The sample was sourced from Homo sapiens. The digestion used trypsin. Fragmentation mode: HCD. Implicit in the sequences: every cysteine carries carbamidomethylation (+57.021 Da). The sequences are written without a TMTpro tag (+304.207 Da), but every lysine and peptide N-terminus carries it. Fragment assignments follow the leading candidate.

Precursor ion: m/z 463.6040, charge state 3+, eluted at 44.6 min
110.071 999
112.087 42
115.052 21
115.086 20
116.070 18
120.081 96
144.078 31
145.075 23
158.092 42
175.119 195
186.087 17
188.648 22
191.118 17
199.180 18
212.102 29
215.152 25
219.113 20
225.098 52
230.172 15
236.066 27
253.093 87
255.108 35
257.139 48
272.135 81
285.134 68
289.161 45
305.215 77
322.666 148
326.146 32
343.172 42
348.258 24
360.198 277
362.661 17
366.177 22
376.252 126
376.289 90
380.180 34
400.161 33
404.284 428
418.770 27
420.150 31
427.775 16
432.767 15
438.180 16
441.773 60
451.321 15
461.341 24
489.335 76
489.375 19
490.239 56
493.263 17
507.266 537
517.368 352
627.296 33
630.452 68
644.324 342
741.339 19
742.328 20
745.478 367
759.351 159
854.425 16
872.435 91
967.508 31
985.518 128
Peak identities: 175.12 is y1, 289.16 is y2, 360.20 is y3, 507.27 is y4, 644.32 is y5, 322.67 is y5^2, 759.35 is y6, 380.18 is y6^2, 872.44 is y7, 985.52 is y8, 493.26 is y8^2, 404.28 is b1, 517.37 is b2, 630.45 is b3, 745.48 is b4, 441.77 is b5^2, 158.09 is y1-17, 272.14 is y2-17, 343.17 is y3-17, 490.24 is y4-17, 627.30 is y5-17, 741.34 is y6-18, 742.33 is y6-17, 854.43 is y7-18, 967.51 is y8-18, 432.77 is b5-18^2, 376.29 is a1, 489.38 is a2, 186.09 is int(AN), 191.12 is int(FA-28), 219.11 is int(FA), 225.10 is int(DH-28), 253.09 is int(DH), 257.14 is int(HF-28), 285.13 is int(HF), 366.18 is int(LDH), 400.16 is int(DHF), 110.07 is Imm-H, 112.09 is Imm-R-17, 120.08 is Imm-F, 305.22 is whole tag
Peptide call: VLLDHFANR
Confidence: 99%
Elemental formula: C57[13C]7H102N16[15N]2O16 | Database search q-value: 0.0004 | Protein match: Neurogenic locus notch homolog protein 1 (NOTCH1, P46531) | Organism: Homo sapiens | Order not shown by the fragments: none